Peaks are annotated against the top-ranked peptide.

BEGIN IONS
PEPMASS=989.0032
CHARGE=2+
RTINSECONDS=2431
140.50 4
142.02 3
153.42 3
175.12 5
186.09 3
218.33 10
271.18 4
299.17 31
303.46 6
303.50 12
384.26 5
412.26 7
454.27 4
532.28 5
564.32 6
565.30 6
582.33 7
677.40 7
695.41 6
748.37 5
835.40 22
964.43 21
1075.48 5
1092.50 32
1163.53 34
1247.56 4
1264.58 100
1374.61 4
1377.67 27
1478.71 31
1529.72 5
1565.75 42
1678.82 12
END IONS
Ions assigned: 1264.58 y12+, 1565.75 y15+, 1163.53 y11+, 1092.50 y10+, 299.17 b3+, 1478.71 y14+, 1377.67 y13+, 835.40 y8+, 964.43 y9+, 1678.82 y16+, 412.26 b4+, 582.33 b6-H2O+, 695.41 b7-H2O+, 175.12 y1+, 1075.48 y10-NH3+, 532.28 y5+, 384.26 a4+, 748.37 y7+, 1247.56 y12-NH3+, 271.18 a3+, 186.09 internal-GQ
Best match: IGQLSTITAQESSESQAAR
Estimated confidence: firm, 99%
Elemental formula: C80H137N25O33
Mass error: +5.5 ppm
Intensity explained: 85%
Cleavages seen: 12 of 18
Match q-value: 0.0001
Neutral mass: 1975.992 Da

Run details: The analysed material came from Drosophila melanogaster. Conditions of this sample: material: cultured cells; medium: Schneider's Drosophila medium; time: 48 h. Digestion: trypsin. Spectra from Q Exactive HF, fragmentation method HCD.